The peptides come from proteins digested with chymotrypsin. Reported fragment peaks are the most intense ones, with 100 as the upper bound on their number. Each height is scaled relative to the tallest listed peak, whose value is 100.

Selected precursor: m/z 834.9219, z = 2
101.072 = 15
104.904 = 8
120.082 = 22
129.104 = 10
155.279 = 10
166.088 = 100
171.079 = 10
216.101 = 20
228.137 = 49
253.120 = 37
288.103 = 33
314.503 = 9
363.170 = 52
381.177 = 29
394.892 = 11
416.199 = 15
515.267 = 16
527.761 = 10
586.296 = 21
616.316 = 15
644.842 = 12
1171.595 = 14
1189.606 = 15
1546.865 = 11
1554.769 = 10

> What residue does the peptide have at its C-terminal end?
F, phenylalanine.

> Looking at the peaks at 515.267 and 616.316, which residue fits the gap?
The residue matching the gap of 101.049 is threonine (T), residue mass 101.048.

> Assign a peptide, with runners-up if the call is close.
{"[Delta:H(2)C(2)]-TC[Carbamidomethyl]KVTQGTTSVVQSF": "85%"}

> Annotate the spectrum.
166.09 y1+; 253.12 y2+; 381.18 y3+; 288.10 b2+; 416.20 b3+; 515.27 b4+; 616.32 b5+; 1189.61 b11+; 644.84 b12++; 363.17 y3-H2O+; 1171.60 b11-H2O+; 586.30 b11-H2O++; 216.10 internal QS; 228.14 internal VQ; 101.07 imm Q; 120.08 imm F